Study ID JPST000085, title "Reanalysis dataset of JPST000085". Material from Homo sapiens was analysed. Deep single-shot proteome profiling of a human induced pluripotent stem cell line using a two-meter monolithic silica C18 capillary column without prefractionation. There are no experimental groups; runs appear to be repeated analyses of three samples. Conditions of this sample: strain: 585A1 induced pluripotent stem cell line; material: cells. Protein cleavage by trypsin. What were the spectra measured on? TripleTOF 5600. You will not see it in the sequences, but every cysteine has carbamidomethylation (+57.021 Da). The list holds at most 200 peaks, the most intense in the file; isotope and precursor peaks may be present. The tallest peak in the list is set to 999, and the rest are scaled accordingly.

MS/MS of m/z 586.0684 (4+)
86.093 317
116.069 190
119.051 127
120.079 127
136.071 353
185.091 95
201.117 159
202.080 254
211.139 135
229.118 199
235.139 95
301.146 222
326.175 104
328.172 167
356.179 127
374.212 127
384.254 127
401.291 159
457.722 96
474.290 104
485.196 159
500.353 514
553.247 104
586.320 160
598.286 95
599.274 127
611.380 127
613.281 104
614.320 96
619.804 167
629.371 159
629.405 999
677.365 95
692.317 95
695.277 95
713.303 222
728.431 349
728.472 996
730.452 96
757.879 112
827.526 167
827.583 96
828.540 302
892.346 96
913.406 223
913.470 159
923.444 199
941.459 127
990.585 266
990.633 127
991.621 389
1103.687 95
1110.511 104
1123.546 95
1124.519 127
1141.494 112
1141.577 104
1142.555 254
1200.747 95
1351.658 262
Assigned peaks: 401.291 y3 +LLR, 500.353 y4 +V, 629.405 y5 +E, 728.472 y6 +V, 827.526 y7 +V, 990.585 y8 +Y, 1103.687 y9 +L, 1200.747 y10 +P, 202.080 b2 +SN, 301.146 b3 +V, 619.804 b12^2, 757.879 b14^2 +LY, 384.254 y3-NH3, 611.380 y5-H2O, 1123.546 b11-H2O, 1124.519 b11-NH3, 485.196 internal PNSGE, 598.286 internal PNSGEL
Leading candidate: SNVKPNSGELDPLYVVEVLLR
P(correct): 0.99
Molecular formula: C105H173N27O33
Monoisotopic mass: 2340.2689 Da
Precursor mass error: -10.4 ppm
Bond coverage: 10 of 20
Residues the ladder does not order: S1-N2, K4-D11, L19-R21